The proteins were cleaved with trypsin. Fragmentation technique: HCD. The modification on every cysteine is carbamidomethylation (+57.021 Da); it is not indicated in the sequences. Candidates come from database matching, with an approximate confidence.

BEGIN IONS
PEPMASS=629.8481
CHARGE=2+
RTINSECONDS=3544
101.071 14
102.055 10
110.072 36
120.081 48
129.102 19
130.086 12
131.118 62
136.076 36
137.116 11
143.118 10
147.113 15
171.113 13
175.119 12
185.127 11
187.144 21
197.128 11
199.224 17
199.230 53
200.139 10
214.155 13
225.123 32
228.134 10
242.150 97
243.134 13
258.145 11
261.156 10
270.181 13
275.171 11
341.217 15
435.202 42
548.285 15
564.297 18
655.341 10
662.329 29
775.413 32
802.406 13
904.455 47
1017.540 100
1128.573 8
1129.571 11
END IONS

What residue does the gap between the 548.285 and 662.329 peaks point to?
It works out to 114.044, which fits asparagine (N) (residue mass 114.043).

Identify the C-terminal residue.
The residue is lysine (K).

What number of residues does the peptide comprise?
The peptide has 10 residues.

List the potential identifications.
LQLELNLCQK (99%)

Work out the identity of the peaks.
147.113 (y1), 275.171 (y2), 435.202 (y3), 548.285 (y4), 662.329 (y5), 775.413 (y6), 904.455 (y7), 1017.540 (y8), 242.150 (b2), 129.102 (y1-18), 130.086 (y1-17), 258.145 (y2-17), 1128.573 (y9-17), 564.297 (y9-18(2+)), 225.123 (b2-17), 214.155 (a2), 200.139 (int(LN-28)), 228.134 (int(LN)), 243.134 (int(LE)), 341.217 (int(LNL)), 101.071 (imm Q), 102.055 (imm E), 1129.571 (y9-17 M+1)

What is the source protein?
Centrosomal protein of 135 kDa (CEP135, Q66GS9), residues 368 to 377.

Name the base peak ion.
The peak at m/z 1017.540 belongs to y8, i.e. the last 8 residues (LELNLCQK), charge 1+.